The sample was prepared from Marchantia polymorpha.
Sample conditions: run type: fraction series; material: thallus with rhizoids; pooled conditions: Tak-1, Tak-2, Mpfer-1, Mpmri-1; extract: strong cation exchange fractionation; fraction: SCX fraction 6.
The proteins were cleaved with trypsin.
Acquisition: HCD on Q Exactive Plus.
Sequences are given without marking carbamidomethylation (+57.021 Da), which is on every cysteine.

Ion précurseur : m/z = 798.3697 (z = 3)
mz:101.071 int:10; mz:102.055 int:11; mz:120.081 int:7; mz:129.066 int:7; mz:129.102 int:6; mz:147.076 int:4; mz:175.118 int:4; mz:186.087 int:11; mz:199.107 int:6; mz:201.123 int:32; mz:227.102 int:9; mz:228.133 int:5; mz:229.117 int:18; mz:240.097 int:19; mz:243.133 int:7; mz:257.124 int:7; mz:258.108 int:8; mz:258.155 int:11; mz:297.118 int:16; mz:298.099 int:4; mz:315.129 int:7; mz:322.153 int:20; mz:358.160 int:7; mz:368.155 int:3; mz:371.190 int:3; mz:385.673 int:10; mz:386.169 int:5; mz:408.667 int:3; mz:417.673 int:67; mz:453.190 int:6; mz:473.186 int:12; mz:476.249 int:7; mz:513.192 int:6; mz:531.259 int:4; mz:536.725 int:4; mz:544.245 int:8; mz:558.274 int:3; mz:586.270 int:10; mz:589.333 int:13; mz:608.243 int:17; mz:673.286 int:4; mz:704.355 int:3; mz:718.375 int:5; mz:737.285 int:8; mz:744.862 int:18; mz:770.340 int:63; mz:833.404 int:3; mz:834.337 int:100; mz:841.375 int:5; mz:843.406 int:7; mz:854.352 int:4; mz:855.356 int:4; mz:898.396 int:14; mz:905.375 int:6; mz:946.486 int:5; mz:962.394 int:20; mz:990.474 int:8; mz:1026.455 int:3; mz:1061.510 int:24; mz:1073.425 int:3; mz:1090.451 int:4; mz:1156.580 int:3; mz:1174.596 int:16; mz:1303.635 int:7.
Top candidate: DLEDLKEFAIEQGAPEGNDM(+15.99)R (confidence 99%)
Protein's organism: Marchantia polymorpha; Stretches of unproven order: D1-L2, K6-E7, G17-D19
Fragment assignments:
m/z 175.118: y1
m/z 322.153: y2
m/z 608.243: y5
m/z 737.285: y6
m/z 834.337: y7
m/z 417.673: y7++
m/z 905.375: y8
m/z 453.190: y8++
m/z 962.394: y9
m/z 1090.451: y10
m/z 229.117: b2
m/z 358.160: b3
m/z 473.186: b4
m/z 586.270: b5
m/z 843.406: b7
m/z 990.474: b8
m/z 1061.510: b9
m/z 531.259: b9++
m/z 1174.596: b10
m/z 1303.635: b11
m/z 744.862: b13++
m/z 258.155: y2-CH4SO
m/z 544.245: y5-CH4SO
m/z 673.286: y6-CH4SO
m/z 770.340: y7-CH4SO
m/z 385.673: y7-CH4SO++
m/z 408.667: y7-H2O++
m/z 841.375: y8-CH4SO
m/z 898.396: y9-CH4SO
m/z 1026.455: y10-CH4SO
m/z 1073.425: y10-NH3
m/z 536.725: y10-H2O++
m/z 1156.580: b10-H2O
m/z 201.123: a2
m/z 558.274: a5
m/z 129.066: int. GA
m/z 186.087: int. QG
m/z 199.107: int. PE-CO
m/z 227.102: int. PE
m/z 240.097: int. EQ-H2O
m/z 243.133: int. LE
m/z 257.124: int. QGA
m/z 258.108: int. EQ
m/z 297.118: int. EQG-H2O
m/z 315.129: int. EQG
m/z 371.190: int. IEQ
m/z 476.249: int. KEFA
m/z 513.192: int. PEGND
m/z 101.071: imm Q
m/z 102.055: imm E
m/z 120.081: imm F